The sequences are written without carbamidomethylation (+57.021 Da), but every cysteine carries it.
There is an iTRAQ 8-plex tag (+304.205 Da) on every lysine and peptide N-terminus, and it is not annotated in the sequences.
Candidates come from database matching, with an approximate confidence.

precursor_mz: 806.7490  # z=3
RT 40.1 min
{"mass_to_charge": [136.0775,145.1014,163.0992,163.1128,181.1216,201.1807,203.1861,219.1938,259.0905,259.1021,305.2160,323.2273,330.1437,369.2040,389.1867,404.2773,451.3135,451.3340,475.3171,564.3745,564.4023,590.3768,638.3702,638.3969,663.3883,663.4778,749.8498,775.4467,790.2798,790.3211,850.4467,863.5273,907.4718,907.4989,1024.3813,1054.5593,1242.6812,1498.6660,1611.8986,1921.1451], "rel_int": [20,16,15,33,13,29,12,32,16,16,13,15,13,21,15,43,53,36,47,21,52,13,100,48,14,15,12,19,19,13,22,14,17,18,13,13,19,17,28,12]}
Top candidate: VAYPDGFEEDAIGSVLK
Estimated probability: 0.99
Chemical formula: C96[13C]14H172N24[15N]2O34
Calculated mass: 2417.2940 Da
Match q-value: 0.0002
Measured neutral mass: 2417.225 Da
Matched peaks: 451.3135 is y1, 564.4023 is y2, 663.4778 is y3, 404.2773 is b1, 475.3171 is b2, 638.3702 is b3, 850.4467 is b5, 907.4718 is b6, 1054.5593 is b7, 1498.6660 is b11, 259.0905 is internal EE, 136.0775 is immonium Y

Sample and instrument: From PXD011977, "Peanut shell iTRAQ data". Material from Arachis hypogaea was analysed. Experimental condition: run type: fraction series; material: shell; extract: high-pH reversed-phase peptide fraction; itraq channels: mixed treatment conditions. Proteins were subjected to digestion with trypsin. Instrument = TripleTOF 5600.